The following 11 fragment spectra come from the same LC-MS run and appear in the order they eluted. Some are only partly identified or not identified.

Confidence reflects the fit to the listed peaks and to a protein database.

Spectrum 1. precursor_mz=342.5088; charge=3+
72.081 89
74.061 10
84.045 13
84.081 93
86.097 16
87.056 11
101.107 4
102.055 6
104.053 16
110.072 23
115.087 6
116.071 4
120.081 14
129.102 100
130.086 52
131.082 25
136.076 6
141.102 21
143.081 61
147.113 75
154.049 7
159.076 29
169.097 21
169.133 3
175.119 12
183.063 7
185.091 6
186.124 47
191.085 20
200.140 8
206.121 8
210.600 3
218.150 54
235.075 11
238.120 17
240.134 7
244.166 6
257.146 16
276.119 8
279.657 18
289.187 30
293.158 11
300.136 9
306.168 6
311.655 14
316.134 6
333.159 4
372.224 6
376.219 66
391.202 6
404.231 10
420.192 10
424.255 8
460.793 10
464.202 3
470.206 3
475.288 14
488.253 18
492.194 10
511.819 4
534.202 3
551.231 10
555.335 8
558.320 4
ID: SM[Oxidation]K[Carbamidomethyl]MVSAAK (moderate); or SMK[Carbamidomethyl]M[Oxidation]VSAAK (very weak)
Too few site-determining ions to place the modification firmly.
Fragment assignments (top candidate): {"y1-H2O": 129.102, "imm(K-NH3)": 84.081, "imm(V)": 72.081, "y1": 147.113, "y4": 376.219, "y2": 218.150, "y1-NH3": 130.086, "y3": 289.187, "imm(M)": 104.053, "y5": 475.288, "b2": 235.075, "y1²⁺": 74.061, "b3": 420.192, "b4": 551.231, "y2-H2O": 200.140, "b4²⁺": 276.119, "imm(K)": 101.107, "b4-NH3": 534.202, "b3²⁺": 210.600, "int. M[Oxidation]K[Carbamidomethyl]M": 464.202}

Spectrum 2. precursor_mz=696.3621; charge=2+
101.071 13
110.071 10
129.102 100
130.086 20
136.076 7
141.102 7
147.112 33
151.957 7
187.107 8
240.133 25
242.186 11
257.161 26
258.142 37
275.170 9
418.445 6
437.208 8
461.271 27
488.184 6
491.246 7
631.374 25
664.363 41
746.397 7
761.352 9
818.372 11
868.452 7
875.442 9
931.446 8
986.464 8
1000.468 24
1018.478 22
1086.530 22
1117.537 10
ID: KLM[Oxidation]QEN[Deamidated]GISVQK (very strong)
PTMs: oxidation on M3 and deamidation on N6
Precursor mass error: -2.1 ppm
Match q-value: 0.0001
Protein: Succinate--CoA ligase [GDP-forming] subunit beta, mitochondrial (MEDL_56265, A0A8S3UPA7)
Protein positions: 42-53
Fragment assignments: {"y1-H2O": 129.102, "precursor-CH4SO²⁺": 664.363, "y2-NH3": 258.142, "y1": 147.112, "y4": 461.271, "y2-H2O": 257.161, "y6": 631.374, "b9-H2O": 1000.468, "b9": 1018.478, "y1-NH3": 130.086, "imm(Q)": 101.071, "b2": 242.186, "b7": 818.372, "b10": 1117.537, "y8": 875.442, "b6": 761.352, "y2": 275.170, "y9-NH3": 986.464, "b8": 931.446, "int. SV": 187.107, "y7": 746.397}

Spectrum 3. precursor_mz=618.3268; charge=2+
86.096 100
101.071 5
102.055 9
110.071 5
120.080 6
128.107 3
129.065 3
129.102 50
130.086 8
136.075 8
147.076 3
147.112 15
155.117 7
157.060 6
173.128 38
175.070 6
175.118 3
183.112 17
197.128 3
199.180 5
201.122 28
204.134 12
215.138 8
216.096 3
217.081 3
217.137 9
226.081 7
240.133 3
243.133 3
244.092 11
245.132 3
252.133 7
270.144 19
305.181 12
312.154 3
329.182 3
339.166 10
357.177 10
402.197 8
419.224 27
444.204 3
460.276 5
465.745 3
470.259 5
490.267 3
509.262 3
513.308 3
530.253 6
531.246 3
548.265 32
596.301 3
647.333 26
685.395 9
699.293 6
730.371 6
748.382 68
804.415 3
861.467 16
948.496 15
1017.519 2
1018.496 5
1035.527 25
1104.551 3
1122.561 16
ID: TVSGGESVGRGTK selected as M+1 (weak)
Fragment assignments: {"y1-H2O": 129.102, "a2": 173.128, "b2": 201.122, "b3-H2O": 270.144, "b2-H2O": 183.112, "y1": 147.112, "y3": 305.181, "int. GGE": 244.092, "imm(E)": 102.055, "b5": 402.197, "y1-NH3": 130.086, "int. GGE-H2O": 226.081, "b6": 531.246}

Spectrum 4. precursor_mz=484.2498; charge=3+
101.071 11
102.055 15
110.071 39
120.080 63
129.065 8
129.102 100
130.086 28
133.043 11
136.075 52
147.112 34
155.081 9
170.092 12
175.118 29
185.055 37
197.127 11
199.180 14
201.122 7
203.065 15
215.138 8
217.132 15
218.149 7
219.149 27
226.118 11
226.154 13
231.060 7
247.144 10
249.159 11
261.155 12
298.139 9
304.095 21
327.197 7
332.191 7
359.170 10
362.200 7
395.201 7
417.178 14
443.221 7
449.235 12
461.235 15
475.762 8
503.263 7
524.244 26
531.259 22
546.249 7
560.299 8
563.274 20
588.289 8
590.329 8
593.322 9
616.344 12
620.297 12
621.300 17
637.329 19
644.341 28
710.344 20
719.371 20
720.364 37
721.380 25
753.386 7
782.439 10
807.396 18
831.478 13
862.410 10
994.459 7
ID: KVC[Propionamide]EIPFNSTNK (moderate)
Fragment assignments: {"y1-H2O": 129.102, "imm(F)": 120.080, "y1": 147.112, "y1-NH3": 130.086, "b5": 644.341, "b4": 531.259, "y6": 710.344, "y5": 563.274, "y7": 807.396, "imm(E)": 102.055, "int. C[Propionamide]EI": 417.178, "a5": 616.344, "y4": 449.235, "y2": 261.155, "int. PFN": 359.170, "y3": 362.200, "a4": 503.263, "y7-H2O²⁺": 395.201, "y5-NH3": 546.249}

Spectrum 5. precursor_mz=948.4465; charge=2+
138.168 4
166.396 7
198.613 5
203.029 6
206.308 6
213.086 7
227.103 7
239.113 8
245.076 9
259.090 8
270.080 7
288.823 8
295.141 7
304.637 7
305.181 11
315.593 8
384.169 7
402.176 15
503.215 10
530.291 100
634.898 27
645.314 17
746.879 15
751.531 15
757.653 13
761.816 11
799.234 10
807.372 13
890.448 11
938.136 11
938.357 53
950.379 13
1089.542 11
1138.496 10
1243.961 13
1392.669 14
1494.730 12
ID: YTHTSTDTMVIDPQSAK selected as M+1 (strong)
PTMs: none
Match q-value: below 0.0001
Protein: Copper transport protein (MEDL_20591, A0A8S3RHI6)
Protein positions: 274-290
Fragment assignments: {"y5": 530.291, "y6": 645.314, "b3": 402.176, "y13": 1392.669, "y15-NH3²⁺": 807.372, "y3": 305.181, "y10": 1089.542, "b3-H2O": 384.169}

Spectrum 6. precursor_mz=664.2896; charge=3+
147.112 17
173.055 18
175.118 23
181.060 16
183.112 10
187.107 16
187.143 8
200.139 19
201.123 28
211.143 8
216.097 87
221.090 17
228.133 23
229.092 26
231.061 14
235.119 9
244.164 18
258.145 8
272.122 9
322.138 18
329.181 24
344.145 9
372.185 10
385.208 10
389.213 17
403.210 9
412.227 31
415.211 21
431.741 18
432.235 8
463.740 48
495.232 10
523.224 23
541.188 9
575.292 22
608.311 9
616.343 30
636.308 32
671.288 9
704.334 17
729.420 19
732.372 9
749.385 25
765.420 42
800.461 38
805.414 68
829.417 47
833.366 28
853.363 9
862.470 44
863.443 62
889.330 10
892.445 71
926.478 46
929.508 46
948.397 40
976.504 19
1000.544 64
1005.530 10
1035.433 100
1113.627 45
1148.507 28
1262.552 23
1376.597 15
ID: unidentified

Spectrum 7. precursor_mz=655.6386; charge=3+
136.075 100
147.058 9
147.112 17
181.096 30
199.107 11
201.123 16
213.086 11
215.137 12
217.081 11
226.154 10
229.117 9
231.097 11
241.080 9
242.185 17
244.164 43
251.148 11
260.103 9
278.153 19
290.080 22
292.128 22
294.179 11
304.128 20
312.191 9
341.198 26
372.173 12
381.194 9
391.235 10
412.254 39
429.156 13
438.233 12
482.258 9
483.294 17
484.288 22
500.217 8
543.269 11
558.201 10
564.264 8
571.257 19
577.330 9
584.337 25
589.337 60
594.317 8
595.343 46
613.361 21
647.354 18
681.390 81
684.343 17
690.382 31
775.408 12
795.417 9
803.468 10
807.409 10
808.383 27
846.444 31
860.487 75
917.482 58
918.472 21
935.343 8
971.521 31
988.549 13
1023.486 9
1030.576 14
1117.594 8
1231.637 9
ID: IDC[Propionamide]DSENSIAAQYHISK (moderate)
Fragment assignments: {"imm(Y)": 136.075, "y8": 917.482, "y7": 846.444, "y4": 484.288, "y5": 647.354, "y1": 147.112, "a2": 201.123, "y9": 1030.576, "y6": 775.408, "b2": 229.117, "y11": 1231.637, "y10": 1117.594, "b8": 935.343}

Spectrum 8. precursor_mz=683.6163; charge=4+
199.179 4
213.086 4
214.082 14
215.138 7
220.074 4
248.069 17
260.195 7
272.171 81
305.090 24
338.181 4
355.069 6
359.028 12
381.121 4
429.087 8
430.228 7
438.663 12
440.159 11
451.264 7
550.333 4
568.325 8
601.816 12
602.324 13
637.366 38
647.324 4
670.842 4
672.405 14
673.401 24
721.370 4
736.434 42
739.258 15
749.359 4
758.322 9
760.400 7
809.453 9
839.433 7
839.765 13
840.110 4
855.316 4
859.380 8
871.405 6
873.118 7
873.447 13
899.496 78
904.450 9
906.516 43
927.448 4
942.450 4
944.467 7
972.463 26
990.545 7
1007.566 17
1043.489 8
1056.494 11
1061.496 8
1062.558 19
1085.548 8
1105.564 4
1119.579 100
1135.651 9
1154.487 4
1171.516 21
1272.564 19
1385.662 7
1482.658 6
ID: LTDEIRDEIANDPIKTPHGQNLLK selected as M+1 (strong)
PTMs: none
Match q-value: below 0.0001
Protein: EF-hand domain-containing protein (MEDL_33862, A0A8S3SQN2)
Protein positions: 443-466
Fragment assignments: {"y8": 906.516, "b8": 972.463, "y12²⁺": 673.401, "y9": 1007.566, "y6": 672.405, "y22³⁺ iso1": 839.765, "y23³⁺ iso1": 873.447, "y10": 1135.651, "b16-NH3²⁺": 904.450, "y7": 809.453, "b9": 1085.548, "y10²⁺": 568.325, "y2": 260.195, "y23³⁺": 873.118, "a8": 944.467, "b12": 1385.662, "y22³⁺": 839.433, "b2": 215.138, "y9-NH3": 990.545, "int. PHGQNL": 647.324}

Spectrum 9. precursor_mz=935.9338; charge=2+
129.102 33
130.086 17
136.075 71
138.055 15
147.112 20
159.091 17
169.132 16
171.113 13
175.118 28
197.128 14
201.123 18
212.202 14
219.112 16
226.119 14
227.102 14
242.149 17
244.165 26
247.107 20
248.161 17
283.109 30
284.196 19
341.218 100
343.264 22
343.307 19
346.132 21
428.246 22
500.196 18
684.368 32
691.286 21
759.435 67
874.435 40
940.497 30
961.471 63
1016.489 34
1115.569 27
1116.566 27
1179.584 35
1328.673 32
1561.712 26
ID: M[Oxidation]YETDVVVSDWTSPPK selected as M+1 (strong)
PTMs: oxidation on M1
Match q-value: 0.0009
Fragment assignments: {"y3": 341.218, "imm(Y)": 136.075, "y9": 1016.489, "y1-H2O": 129.102, "a2": 283.109, "y10 iso1": 1116.566, "y10": 1115.569, "y2": 244.165, "y4": 428.246, "b6-CH4SO": 691.286, "y1": 147.112, "b2-CH4SO": 247.107, "y1-NH3": 130.086, "imm(W)": 159.091}

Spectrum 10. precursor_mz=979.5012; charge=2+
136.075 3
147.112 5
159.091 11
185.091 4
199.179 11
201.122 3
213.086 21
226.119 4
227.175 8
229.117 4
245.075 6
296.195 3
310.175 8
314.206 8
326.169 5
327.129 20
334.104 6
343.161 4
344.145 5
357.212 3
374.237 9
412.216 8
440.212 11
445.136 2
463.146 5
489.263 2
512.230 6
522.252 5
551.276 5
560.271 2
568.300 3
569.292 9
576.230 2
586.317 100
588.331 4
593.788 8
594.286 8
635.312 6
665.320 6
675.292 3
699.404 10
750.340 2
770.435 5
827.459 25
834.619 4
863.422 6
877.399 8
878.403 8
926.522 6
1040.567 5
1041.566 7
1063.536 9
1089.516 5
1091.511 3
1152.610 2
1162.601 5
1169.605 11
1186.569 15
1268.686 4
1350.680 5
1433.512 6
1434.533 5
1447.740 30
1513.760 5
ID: LLSMDEVENVGAIPDNLK selected as M+1 (very strong)
PTMs: none
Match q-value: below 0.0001
Protein: long-chain-fatty-acid--CoA ligase (MEDL_7214, A0A8S3Q9C2)
Protein positions: 241-258
Fragment assignments: {"y5": 586.317, "y8": 827.459, "int. PD": 213.086, "int. PDN": 327.129, "a2": 199.179, "int. IPDN": 440.212, "y11": 1169.605, "y6": 699.404, "y5-NH3": 569.292, "y3": 374.237, "b2": 227.175, "b3": 314.206, "y10 iso1": 1041.566, "int. DE": 245.075, "y9": 926.522, "int. SMD": 334.104, "y10": 1040.567, "y7": 770.435, "int. IPD": 326.169, "int. SMDE": 463.146, "int. DEV": 344.145, "y1": 147.112, "int. PD-CO": 185.091, "int. VEN": 343.161, "int. EV": 229.117, "y12": 1268.686, "y3-NH3": 357.212, "y5-H2O": 568.300, "int. LS": 201.122, "b3-H2O": 296.195, "y4": 489.263, "b5": 560.271}

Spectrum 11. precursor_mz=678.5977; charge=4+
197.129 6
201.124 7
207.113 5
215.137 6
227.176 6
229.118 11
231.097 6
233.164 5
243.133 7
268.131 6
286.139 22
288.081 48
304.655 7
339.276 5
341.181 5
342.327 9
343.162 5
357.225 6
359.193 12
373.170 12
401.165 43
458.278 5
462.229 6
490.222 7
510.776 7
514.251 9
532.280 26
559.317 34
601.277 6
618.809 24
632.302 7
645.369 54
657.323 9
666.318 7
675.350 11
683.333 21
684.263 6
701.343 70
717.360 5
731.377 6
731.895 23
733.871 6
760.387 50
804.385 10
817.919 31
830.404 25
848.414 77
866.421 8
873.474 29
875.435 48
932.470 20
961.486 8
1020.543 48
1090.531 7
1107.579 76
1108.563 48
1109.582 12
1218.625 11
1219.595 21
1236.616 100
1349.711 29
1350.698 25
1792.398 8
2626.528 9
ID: KTEPSTGFIDGDLIESFLDLNRDK selected as M+1 (very strong)
PTMs: none
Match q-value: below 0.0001
Protein: DDB1 (MEDL_36948, A0A8S3SVY9)
Protein positions: 1123-1146
Fragment assignments: {"y10": 1236.616, "b8": 848.414, "y9": 1107.579, "b7": 701.343, "y5": 645.369, "y6": 760.387, "y15²⁺": 875.435, "y8": 1020.543, "int. DGD": 288.081, "int. IDGD": 401.165, "y14²⁺": 817.919, "y7": 873.474, "y11": 1349.711, "y4": 532.280, "b8-H2O": 830.404, "y10²⁺": 618.809, "y12²⁺": 731.895, "int. PST": 286.139, "y10-NH3": 1219.595, "b7-H2O": 683.333, "b3": 359.193, "y10-H2O": 1218.625, "y11²⁺": 675.350, "int. ID": 229.118, "y15-H2O²⁺": 866.421, "b9": 961.486, "int. ID-CO": 201.124, "y8²⁺": 510.776, "int. IE": 243.133, "int. IE-CO": 215.137, "int. LI": 227.176, "int. TE": 231.097, "b3-H2O": 341.181, "int. DLN": 343.162}

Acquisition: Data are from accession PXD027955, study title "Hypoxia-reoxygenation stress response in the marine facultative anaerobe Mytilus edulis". The sample is from Mytilus edulis. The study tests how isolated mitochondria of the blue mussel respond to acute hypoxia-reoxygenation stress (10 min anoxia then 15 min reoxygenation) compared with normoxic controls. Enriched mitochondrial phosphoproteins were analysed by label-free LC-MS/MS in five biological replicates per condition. Experimental condition: material: digestive gland mitochondria; extract: phosphoprotein enrichment; treatment: normoxic control. Peptides were produced with trypsin as the protease. Data were collected on Q Exactive.